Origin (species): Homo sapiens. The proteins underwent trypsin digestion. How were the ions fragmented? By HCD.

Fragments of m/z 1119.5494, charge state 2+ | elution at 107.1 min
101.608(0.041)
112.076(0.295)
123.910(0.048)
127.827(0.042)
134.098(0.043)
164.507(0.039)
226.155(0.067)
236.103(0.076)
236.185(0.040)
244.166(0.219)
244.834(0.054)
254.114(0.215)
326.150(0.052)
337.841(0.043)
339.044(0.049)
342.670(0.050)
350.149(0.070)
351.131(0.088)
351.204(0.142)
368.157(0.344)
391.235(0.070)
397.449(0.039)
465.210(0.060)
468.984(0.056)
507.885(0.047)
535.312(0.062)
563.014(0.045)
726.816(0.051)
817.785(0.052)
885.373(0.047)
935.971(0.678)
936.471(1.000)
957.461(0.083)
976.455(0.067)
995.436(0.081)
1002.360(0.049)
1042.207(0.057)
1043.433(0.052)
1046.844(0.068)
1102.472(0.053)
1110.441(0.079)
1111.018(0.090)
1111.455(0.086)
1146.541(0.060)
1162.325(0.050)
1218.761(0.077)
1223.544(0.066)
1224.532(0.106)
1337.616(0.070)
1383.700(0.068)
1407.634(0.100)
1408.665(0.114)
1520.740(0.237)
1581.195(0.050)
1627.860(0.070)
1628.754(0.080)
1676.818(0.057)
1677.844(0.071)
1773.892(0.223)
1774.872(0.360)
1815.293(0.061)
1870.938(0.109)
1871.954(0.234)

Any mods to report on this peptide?
Yes. On the peptide: acetylation on the N-terminus and carbamidomethylation on C15.

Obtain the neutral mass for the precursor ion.
2237.084 Da, found by subtracting 1.00728 from the m/z and multiplying the difference by 2.

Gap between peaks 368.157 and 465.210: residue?
The gap is 97.053, which matches proline (P), residue mass 97.053.

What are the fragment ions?
244.166 y2, 391.235 y3, 995.436 y7, 1110.441 y8, 1223.544 y9, 1520.740 y12, 1676.818 y14, 1773.892 y15, 1870.938 y16, 935.971 y16 2+, 254.114 b2, 368.157 b3, 465.210 b4, 226.155 y2-H2O, 236.103 b2-H2O, 350.149 b3-H2O, 351.131 b3-NH3, 112.076 a1, 1111.018 precursor-NH3 2+, 351.204 int. PPGV, 936.471 y16 2+ M+1, 1871.954 y16 M+1

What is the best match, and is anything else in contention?
[Acetyl]-PNNPPGVLALLDEEC[Carbamidomethyl]WFPK, 0.99

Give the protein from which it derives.
Myosin-11 (MYH11, P35749), residues 525 to 543.